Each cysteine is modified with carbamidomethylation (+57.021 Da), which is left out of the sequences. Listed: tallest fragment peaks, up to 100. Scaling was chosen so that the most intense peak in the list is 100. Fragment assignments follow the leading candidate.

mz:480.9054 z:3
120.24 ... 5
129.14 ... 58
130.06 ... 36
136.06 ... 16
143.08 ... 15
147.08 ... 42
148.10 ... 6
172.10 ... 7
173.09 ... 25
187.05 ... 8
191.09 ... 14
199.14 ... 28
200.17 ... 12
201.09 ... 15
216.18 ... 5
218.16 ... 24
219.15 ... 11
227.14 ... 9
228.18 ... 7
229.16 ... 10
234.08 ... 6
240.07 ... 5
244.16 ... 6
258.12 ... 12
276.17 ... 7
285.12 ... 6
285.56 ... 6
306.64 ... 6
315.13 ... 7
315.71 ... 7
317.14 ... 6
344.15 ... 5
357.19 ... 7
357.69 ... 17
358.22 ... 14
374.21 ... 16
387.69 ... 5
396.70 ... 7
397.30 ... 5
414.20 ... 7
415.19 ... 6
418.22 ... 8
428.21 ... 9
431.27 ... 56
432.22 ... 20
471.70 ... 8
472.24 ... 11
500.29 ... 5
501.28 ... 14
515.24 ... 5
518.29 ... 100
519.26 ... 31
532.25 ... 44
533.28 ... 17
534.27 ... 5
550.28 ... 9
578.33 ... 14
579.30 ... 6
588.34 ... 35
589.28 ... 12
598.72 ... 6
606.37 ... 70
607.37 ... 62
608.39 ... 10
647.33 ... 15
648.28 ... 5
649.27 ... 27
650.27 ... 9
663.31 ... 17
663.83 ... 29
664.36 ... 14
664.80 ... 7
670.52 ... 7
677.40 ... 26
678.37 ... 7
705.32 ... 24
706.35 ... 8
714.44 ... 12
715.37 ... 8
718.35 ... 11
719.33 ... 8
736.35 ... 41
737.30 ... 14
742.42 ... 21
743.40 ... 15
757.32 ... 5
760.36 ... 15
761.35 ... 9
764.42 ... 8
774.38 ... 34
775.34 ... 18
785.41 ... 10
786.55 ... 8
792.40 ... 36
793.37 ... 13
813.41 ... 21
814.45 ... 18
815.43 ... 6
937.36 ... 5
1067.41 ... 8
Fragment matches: y3 (317.14), y4 (374.21), y5 (431.27), y5++ (216.18), y6 (518.29), y7 (649.27), y8 (736.35), y9++ (418.22), b3 (285.12), b3++ (143.08), b6 (606.37), b7 (705.32), b8 (792.40), b8++ (396.70), b11 (1067.41), y1-NH3 (172.10), y2-NH3 (229.16), y4-NH3 (357.19), y6-H2O (500.29), y8-H2O (718.35), b6-H2O (588.34), b8-H2O (774.38), b8-H2O++ (387.69), a1 (129.14), a6 (578.33), b5-H2O or y6-NH3 (501.28), y7 13C (650.27), b7 13C (706.35), y8 13C (737.30), b8-H2O 13C (775.34), b8 13C (793.37)
Plausible peptides: {"RGAFSSVSMSGGAGR[+14.0157]": "very likely"}
PTMs: methylation on R15
Chemical formula: C58H97N21O20S
Monoisotopic mass: 1439.6939 Da
Precursor mass error: +0.3 ppm
Explained intensity: 43%
Order not fixed by the main ion series: R1-A3, F4-S6, A13-R15

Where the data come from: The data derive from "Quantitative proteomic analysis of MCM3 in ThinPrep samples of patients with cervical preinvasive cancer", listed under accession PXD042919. The origin of the sample is Homo sapiens. Pilot clinical proteomics study testing whether proteins measured in residual ThinPrep cervical cytology samples (notably MCM3 and EVPL) can discriminate women with no lesion (NILM), ASC-US and low-grade lesion or worse (≥LSIL). These runs are the label-free DDA shotgun analyses of individual patient ThinPrep samples, measured in monthly batches on two Orbitrap instruments; targeted PRM was used for quantification. Conditions of this sample: material: cervical cytology cells (ThinPrep liquid-based sample); method: Orbitrap Fusion, DDA. The peptides result from digestion with trypsin. Fragments were measured at unit resolution, so match them within 0.5 m/z.